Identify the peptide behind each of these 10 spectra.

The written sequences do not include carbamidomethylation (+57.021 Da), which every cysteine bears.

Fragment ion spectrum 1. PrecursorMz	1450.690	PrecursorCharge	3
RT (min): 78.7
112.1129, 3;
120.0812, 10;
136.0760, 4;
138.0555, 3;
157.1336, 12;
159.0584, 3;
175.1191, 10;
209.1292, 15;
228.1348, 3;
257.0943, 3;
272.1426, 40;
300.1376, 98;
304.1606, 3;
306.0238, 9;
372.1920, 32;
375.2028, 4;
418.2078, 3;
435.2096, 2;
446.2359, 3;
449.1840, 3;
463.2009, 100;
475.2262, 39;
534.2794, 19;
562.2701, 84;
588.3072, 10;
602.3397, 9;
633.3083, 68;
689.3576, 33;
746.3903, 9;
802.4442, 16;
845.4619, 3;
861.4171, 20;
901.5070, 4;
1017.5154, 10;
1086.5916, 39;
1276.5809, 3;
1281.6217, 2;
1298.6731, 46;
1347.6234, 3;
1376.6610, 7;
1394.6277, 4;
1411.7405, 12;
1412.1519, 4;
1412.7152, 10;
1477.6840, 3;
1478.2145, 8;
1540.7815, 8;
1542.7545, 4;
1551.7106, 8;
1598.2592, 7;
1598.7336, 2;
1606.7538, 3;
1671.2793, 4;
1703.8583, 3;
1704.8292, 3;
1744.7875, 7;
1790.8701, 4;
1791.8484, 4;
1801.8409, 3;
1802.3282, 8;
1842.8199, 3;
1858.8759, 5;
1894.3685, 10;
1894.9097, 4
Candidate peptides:
1) LCYVALDFEQEMATVASSSSLEKSYELPDGQVITIGNER [90%]
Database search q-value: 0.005; Protein's organism: Homo sapiens
Fragment annotation: 175.1191 -> y1 +R, 304.1606 -> y2 +E, 418.2078 -> y3 +N, 475.2262 -> y4 +G, 588.3072 -> y5 +I, 689.3576 -> y6 +T, 802.4442 -> y7 +I, 901.5070 -> y8 +V, 1086.5916 -> y10 +GQ, 1298.6731 -> y12 +PD, 1411.7405 -> y13 +L, 1540.7815 -> y14 +E, 1703.8583 -> y15 +Y, 1790.8701 -> y16 +S, 1281.6217 -> y12-NH3, 120.0812 -> F immonium, 136.0760 -> Y immonium

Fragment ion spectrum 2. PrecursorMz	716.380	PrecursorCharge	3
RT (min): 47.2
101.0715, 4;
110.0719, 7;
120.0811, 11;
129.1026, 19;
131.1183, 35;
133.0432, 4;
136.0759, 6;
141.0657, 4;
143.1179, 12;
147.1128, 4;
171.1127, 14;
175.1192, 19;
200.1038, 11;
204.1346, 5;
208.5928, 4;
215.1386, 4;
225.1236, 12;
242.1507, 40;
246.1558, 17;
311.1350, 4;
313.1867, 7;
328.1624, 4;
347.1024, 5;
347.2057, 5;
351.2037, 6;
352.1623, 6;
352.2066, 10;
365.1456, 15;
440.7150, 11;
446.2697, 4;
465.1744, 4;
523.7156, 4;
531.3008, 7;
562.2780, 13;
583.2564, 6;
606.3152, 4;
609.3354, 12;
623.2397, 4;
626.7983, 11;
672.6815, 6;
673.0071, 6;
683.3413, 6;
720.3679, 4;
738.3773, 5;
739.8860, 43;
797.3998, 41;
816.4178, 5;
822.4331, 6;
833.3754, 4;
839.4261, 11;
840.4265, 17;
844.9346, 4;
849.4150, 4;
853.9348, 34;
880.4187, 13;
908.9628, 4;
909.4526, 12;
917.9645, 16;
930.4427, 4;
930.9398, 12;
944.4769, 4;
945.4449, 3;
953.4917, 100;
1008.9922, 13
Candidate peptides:
1) LQAQLDLIEKDYADREAR [90%]
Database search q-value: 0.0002; Protein's organism: Homo sapiens
Fragment annotation: 175.1192 -> y1 +R, 246.1558 -> y2 +A, 531.3008 -> y4 +RE, 880.4187 -> y7 +YAD, 440.7150 -> y7^2+, 562.2780 -> y9^2+ +KD, 626.7983 -> y10^2+ +E, 683.3413 -> y11^2+ +I, 739.8860 -> y12^2+ +L, 797.3998 -> y13^2+ +D, 853.9348 -> y14^2+ +L, 917.9645 -> y15^2+ +Q, 953.4917 -> y16^2+ +A, 242.1507 -> b2 +LQ, 313.1867 -> b3 +A, 844.9346 -> y14-H2O^2+, 908.9628 -> y15-H2O^2+, 909.4526 -> y15-NH3^2+, 944.4769 -> y16-H2O^2+, 1008.9922 -> y17-NH3^2+, 225.1236 -> b2-NH3, 200.1038 -> int. QA, 328.1624 -> int. QAQ, 101.0715 -> Q immonium, 136.0759 -> Y immonium
Likely interfering peptide: VADPDHDHTGFLTEYVATR (3+, m/z 715.34): 171.1127 -> b2, 347.2057 -> y3, 446.2697 -> y4, 609.3354 -> y5, 738.3773 -> y6, 839.4261 -> y7

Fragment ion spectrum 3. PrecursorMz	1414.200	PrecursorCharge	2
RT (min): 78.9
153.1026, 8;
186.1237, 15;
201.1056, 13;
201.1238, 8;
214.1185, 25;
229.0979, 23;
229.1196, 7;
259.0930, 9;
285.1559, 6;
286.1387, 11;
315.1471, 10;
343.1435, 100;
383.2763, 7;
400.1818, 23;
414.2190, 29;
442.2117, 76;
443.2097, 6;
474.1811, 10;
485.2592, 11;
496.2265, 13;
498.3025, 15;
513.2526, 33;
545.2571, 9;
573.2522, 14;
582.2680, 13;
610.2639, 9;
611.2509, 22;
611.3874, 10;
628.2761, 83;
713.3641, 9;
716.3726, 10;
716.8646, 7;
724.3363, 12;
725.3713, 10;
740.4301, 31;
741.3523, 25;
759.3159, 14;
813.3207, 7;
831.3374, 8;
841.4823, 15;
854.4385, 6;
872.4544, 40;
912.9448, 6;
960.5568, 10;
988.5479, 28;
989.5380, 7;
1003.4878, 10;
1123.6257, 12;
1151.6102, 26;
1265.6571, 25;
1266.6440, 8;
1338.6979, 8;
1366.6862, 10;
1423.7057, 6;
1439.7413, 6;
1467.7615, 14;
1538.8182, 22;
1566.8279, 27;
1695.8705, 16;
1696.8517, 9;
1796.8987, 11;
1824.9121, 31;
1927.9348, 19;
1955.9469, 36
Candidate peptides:
1) ILRDIETFYNTTVEEMPMNVADLI [99%]
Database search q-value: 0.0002; Protein's organism: Homo sapiens
Fragment annotation: 872.4544 -> y8, 1003.4878 -> y9 +M, 383.2763 -> b3 +ILR, 498.3025 -> b4 +D, 611.3874 -> b5 +I, 740.4301 -> b6 +E, 841.4823 -> b7 +T, 988.5479 -> b8 +F, 1151.6102 -> b9 +Y, 1265.6571 -> b10 +N, 1366.6862 -> b11 +T, 1467.7615 -> b12 +T, 1566.8279 -> b13 +V, 1695.8705 -> b14 +E, 1824.9121 -> b15 +E, 912.9448 -> b15^2+, 1955.9469 -> b16 +M, 854.4385 -> y8-H2O, 725.3713 -> b12-H2O^2+, 960.5568 -> a8, 1338.6979 -> a11, 1538.8182 -> a13, 1796.8987 -> a15, 285.1559 -> int. NVA, 286.1387 -> int. VAD, 343.1435 -> int. PMN, 400.1818 -> int. NVAD, 442.2117 -> int. PMNV, 474.1811 -> int. MPMN, 513.2526 -> int. PMNVA, 628.2761 -> int. PMNVAD

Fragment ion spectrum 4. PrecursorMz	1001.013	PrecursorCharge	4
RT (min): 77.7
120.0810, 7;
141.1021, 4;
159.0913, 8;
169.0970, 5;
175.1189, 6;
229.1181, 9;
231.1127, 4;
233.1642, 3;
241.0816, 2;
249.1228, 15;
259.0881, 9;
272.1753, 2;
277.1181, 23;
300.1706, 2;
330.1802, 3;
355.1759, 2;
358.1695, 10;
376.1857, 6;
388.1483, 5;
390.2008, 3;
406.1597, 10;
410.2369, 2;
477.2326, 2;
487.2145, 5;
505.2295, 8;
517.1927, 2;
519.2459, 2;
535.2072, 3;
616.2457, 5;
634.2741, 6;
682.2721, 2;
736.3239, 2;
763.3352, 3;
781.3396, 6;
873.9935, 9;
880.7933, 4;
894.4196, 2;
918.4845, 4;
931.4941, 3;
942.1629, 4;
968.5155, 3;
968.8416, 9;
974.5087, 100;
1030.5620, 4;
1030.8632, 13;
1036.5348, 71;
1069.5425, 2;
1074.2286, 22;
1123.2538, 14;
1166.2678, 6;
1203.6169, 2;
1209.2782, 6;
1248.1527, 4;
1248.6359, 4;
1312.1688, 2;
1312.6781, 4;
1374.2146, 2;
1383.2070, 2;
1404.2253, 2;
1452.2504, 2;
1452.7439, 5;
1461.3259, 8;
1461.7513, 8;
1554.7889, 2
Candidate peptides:
1) EFVEEFIWPAIQSSALYEDRYLLGTSLARPCIAR [90%]
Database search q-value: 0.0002; Protein's organism: Homo sapiens
Fragment annotation: 175.1189 -> y1 +R, 873.9935 -> y15^2+, 931.4941 -> y16^2+ +D, 880.7933 -> y23^3+, 918.4845 -> y24^3+ +I, 942.1629 -> y25^3+ +A, 974.5087 -> y26^3+ +P, 1036.5348 -> y27^3+ +W, 1074.2286 -> y28^3+ +I, 1123.2538 -> y29^3+ +F, 1166.2678 -> y30^3+ +E, 1209.2782 -> y31^3+ +E, 277.1181 -> b2 +EF, 376.1857 -> b3 +V, 505.2295 -> b4 +E, 634.2741 -> b5 +E, 781.3396 -> b6 +F, 894.4196 -> b7 +I, 1248.1527 -> y22-NH3^2+, 1312.1688 -> y23-NH3^2+, 1404.2253 -> y25-NH3^2+, 1452.2504 -> y26-H2O^2+, 1452.7439 -> y26-NH3^2+, 358.1695 -> b3-H2O, 487.2145 -> b4-H2O, 763.3352 -> b6-H2O, 249.1228 -> a2, 477.2326 -> a4, 141.1021 -> int. PA-CO, 169.0970 -> int. PA, 229.1181 -> int. VE, 272.1753 -> int. IW-CO, 300.1706 -> int. IW, 355.1759 -> int. WPA, 388.1483 -> int. EEF-H2O, 390.2008 -> int. EFI, 406.1597 -> int. EEF, 410.2369 -> int. PAIQ, 519.2459 -> int. EEFI, 120.0810 -> F immonium, 159.0913 -> W immonium, 1312.6781 -> y23-NH3^2+ isotope

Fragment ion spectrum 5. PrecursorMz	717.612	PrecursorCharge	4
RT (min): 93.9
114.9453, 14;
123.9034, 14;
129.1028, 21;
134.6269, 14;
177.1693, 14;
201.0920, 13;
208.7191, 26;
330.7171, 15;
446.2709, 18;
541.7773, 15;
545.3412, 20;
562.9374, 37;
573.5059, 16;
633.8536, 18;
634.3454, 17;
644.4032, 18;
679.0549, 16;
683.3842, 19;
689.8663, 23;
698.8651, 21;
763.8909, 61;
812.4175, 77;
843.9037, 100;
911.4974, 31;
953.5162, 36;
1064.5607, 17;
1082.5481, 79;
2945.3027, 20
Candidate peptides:
1) AQDRIVEVNGVCMEGKQHGDVVSAIR [90%]
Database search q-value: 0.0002; Protein's organism: Homo sapiens
Fragment annotation: 446.2709 -> y4, 545.3412 -> y5 +V, 644.4032 -> y6 +V, 953.5162 -> y9 +HGD, 633.8536 -> y12^2+ +GKQ, 763.8909 -> y14^2+ +ME, 843.9037 -> y15^2+ +C, 562.9374 -> y15^3+, 683.3842 -> b6, 812.4175 -> b7 +E, 911.4974 -> b8 +V, 1082.5481 -> b10 +NG, 541.7773 -> b10^2+, 689.8663 -> y13-NH3^2+, 1064.5607 -> b10-H2O

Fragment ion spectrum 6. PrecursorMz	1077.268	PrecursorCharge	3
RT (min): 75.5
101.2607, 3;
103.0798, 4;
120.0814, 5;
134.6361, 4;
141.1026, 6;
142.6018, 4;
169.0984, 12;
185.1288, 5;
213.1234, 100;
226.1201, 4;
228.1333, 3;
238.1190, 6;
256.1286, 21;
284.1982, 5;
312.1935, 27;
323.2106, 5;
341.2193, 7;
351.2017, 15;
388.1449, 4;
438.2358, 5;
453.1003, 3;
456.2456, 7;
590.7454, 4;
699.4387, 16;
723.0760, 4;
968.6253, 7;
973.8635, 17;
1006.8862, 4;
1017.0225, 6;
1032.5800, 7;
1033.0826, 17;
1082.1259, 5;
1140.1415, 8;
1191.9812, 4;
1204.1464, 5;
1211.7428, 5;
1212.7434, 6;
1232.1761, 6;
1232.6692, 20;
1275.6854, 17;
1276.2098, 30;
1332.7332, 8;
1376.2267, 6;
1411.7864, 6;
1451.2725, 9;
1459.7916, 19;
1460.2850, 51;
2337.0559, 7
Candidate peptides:
1) [Acetyl]-AVVPASLSGQDVGSFAYLTIKDRIPQILTK [90%]
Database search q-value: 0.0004; Protein's organism: Homo sapiens
Fragment annotation: 699.4387 -> y6, 968.6253 -> y8 +RI, 1211.7428 -> y10 +KD, 1032.5800 -> y18^2+, 1082.1259 -> y19^2+ +V, 1232.1761 -> y22^2+ +GQD, 1275.6854 -> y23^2+ +S, 1459.7916 -> y27^2+, 213.1234 -> b2 +[Acetyl]-AV, 312.1935 -> b3 +V, 341.2193 -> y6-H2O^2+, 1451.2725 -> y27-NH3^2+, 185.1288 -> a2, 284.1982 -> a3, 141.1026 -> int. PA-CO, 169.0984 -> int. PA, 226.1201 -> int. PQ, 238.1190 -> int. PAS-H2O, 256.1286 -> int. PAS, 388.1449 -> int. SGQD, 456.2456 -> int. PASLS, 120.0814 -> F immonium, 1212.7434 -> y10 isotope, 1460.2850 -> y27^2+ isotope

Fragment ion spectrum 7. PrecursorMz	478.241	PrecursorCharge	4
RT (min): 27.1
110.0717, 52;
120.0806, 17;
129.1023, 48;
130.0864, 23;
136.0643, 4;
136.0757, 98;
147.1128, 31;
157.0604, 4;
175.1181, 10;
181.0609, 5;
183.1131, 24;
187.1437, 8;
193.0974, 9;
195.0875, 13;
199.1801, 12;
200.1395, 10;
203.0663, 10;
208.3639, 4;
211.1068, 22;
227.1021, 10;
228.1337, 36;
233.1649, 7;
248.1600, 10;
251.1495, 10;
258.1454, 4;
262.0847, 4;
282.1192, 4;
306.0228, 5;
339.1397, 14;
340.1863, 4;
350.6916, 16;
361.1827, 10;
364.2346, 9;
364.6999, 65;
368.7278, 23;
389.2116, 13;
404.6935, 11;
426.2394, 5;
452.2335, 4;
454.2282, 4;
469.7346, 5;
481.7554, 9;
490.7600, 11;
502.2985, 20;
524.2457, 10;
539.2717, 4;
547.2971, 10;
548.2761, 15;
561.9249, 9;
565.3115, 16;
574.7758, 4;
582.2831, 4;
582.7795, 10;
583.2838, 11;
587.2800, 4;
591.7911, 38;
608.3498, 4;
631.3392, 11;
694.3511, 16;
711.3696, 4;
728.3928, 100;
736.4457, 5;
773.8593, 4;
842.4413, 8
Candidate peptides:
1) IIHGSGYSDEDKRGFTK [98%]
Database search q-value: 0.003; Protein's organism: Homo sapiens
Fragment annotation: 147.1128 -> y1 +K, 248.1600 -> y2 +T, 608.3498 -> y5 +RGF, 736.4457 -> y6 +K, 368.7278 -> y6^2+, 426.2394 -> y7^2+ +D, 490.7600 -> y8^2+ +E, 548.2761 -> y9^2+ +D, 591.7911 -> y10^2+ +S, 773.8593 -> y14^2+, 561.9249 -> y15^3+ +H, 364.2346 -> b3 +IIH, 565.3115 -> b6 +GSG, 129.1023 -> y1-H2O, 130.0864 -> y1-NH3, 481.7554 -> y8-H2O^2+, 539.2717 -> y9-H2O^2+, 582.7795 -> y10-H2O^2+, 583.2838 -> y10-NH3^2+, 547.2971 -> b6-H2O, 199.1801 -> a2, 195.0875 -> int. HG, 203.0663 -> int. SD, 251.1495 -> int. IH, 282.1192 -> int. HGS, 339.1397 -> int. HGSG, 110.0717 -> H immonium, 120.0806 -> F immonium, 136.0757 -> Y immonium
Likely interfering peptide: INPELNQK (2+, m/z 478.26): 228.1337 -> b2, 389.2116 -> y3, 454.2282 -> b4, 502.2985 -> y4, 631.3392 -> y5, 728.3928 -> y6, 842.4413 -> y7

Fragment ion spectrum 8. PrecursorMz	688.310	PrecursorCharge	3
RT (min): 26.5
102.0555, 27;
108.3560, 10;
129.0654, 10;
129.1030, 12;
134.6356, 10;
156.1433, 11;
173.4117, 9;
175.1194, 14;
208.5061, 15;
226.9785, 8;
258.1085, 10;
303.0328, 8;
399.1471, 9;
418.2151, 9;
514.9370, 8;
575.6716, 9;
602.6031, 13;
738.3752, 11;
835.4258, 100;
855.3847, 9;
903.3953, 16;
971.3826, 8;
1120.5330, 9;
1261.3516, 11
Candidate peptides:
1) AGEPDGESLDEQPSSSSSKR [90%]
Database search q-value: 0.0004; Protein's organism: Homo sapiens
Fragment annotation: 175.1194 -> y1 +R, 738.3752 -> y7, 835.4258 -> y8 +P, 418.2151 -> y8^2+, 903.3953 -> y17^2+, 129.0654 -> b2 +AG, 258.1085 -> b3 +E, 971.3826 -> b10, 399.1471 -> int. GEPD, 102.0555 -> E immonium

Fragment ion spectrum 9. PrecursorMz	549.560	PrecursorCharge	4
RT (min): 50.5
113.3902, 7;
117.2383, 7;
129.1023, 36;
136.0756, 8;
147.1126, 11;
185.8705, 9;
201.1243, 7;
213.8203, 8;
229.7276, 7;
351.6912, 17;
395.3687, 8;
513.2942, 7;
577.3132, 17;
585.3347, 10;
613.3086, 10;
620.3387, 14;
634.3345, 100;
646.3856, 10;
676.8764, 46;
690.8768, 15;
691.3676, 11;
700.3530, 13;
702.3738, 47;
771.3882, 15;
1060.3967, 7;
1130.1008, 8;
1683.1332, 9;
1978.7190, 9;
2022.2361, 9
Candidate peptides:
1) LWRDGRGALQNIIPASTGAAK [90%]
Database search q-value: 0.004; Protein's organism: Homo sapiens
Fragment annotation: 147.1126 -> y1 +K, 702.3738 -> y8, 351.6912 -> y8^2+, 577.3132 -> b10^2+, 634.3345 -> b11^2+ +N, 690.8768 -> b12^2+ +I, 129.1023 -> y1-H2O, 201.1243 -> y2-NH3

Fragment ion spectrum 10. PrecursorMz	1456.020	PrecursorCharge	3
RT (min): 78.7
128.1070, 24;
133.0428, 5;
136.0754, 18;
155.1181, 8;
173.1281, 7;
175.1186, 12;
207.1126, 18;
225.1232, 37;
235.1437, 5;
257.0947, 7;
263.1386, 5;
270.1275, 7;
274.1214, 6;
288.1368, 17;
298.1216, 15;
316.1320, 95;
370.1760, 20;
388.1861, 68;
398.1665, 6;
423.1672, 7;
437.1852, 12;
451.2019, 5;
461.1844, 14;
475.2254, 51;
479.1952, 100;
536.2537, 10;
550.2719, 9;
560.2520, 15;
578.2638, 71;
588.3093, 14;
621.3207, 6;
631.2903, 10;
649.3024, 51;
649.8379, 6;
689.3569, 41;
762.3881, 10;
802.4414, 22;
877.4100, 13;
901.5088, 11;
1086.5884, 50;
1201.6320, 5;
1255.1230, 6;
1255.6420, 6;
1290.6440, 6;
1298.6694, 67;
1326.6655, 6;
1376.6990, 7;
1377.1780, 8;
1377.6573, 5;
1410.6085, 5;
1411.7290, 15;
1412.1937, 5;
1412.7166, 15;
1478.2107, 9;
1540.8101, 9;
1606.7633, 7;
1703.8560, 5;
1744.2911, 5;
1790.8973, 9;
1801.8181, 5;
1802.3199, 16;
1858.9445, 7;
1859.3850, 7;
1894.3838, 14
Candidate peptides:
1) LCYVALDFEQEM[Oxidation]ATVASSSSLEKSYELPDGQVITIGNER [90%]
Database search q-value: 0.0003; Protein's organism: Homo sapiens
Fragment annotation: 175.1186 -> y1 +R, 475.2254 -> y4 +GNE, 588.3093 -> y5 +I, 689.3569 -> y6 +T, 802.4414 -> y7 +I, 901.5088 -> y8 +V, 1086.5884 -> y10 +GQ, 1298.6694 -> y12 +PD, 649.8379 -> y12^2+, 1703.8560 -> y15 +YEL, 1790.8973 -> y16 +S, 1255.1230 -> y23^2+, 1290.6440 -> y24^2+ +A, 274.1214 -> b2 +LC, 437.1852 -> b3 +Y, 536.2537 -> b4 +V, 762.3881 -> y14-NH3^2+, 398.1665 -> int. PDGQ, 423.1672 -> int. CYV, 133.0428 -> C(cam) immonium, 136.0754 -> Y immonium

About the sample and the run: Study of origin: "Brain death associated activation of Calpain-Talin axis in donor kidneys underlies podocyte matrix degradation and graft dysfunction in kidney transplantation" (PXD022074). The origin of the sample is Homo sapiens. The study asks whether proteolytic degradation of podocyte cytoskeletal proteins in kidneys donated after brain death relates to post-transplant graft dysfunction. Pooled donor kidney biopsies from suboptimal and good outcome groups were separated by SDS-PAGE, and gel lanes were cut into slices for protein topography and migration analysis (PROTOMAP). Each pool was run in two aliquot lanes. Proteins were digested with trypsin. The experiment used Q Exactive HF as its mass spectrometer.